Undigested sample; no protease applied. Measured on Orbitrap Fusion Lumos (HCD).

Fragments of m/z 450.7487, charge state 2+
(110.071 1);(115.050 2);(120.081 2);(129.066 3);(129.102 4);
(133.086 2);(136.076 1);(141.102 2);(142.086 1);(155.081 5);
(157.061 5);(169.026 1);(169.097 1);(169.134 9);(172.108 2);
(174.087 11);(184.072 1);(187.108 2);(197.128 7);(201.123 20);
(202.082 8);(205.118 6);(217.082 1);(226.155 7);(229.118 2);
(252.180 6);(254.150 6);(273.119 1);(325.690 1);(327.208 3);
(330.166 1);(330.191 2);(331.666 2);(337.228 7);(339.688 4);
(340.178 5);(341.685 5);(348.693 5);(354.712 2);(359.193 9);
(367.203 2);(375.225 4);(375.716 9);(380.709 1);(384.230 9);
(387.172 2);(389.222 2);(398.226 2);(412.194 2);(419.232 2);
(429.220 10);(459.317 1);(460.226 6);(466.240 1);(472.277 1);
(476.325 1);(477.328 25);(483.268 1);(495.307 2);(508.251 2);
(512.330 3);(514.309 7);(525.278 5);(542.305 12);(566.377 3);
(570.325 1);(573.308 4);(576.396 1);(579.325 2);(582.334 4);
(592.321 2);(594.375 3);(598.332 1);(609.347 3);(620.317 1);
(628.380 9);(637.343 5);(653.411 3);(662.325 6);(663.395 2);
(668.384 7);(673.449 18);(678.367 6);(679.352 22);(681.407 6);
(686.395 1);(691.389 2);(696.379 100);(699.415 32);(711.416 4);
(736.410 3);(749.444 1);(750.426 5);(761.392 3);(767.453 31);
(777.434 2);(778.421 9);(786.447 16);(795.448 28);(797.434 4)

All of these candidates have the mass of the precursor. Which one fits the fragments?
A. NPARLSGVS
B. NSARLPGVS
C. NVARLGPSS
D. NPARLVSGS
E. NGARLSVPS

Chosen: B (NSARLPGVS).

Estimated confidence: confident, 99%
Peak assignments: 155.081 (int. PG), 174.087 (a2), 184.072 (b2-18), 187.108 (y2-18), 202.082 (b2), 205.118 (y2), 254.150 (int. PGV), 273.119 (b3), 339.688 (b7-18^2), 340.178 (b7-17^2), 348.693 (b7^2), 359.193 (y4), 389.222 (b8-18^2), 398.226 (b8^2), 412.194 (b4-17), 429.220 (b4), 472.277 (y5), 514.309 (a5), 525.278 (b5-17), 542.305 (b5), 628.380 (y6), 668.384 (a7), 678.367 (b7-18), 679.352 (b7-17), 681.407 (y7-18), 696.379 (b7), 699.415 (y7), 767.453 (a8), 777.434 (b8-18), 778.421 (b8-17), 786.447 (y8), 795.448 (b8)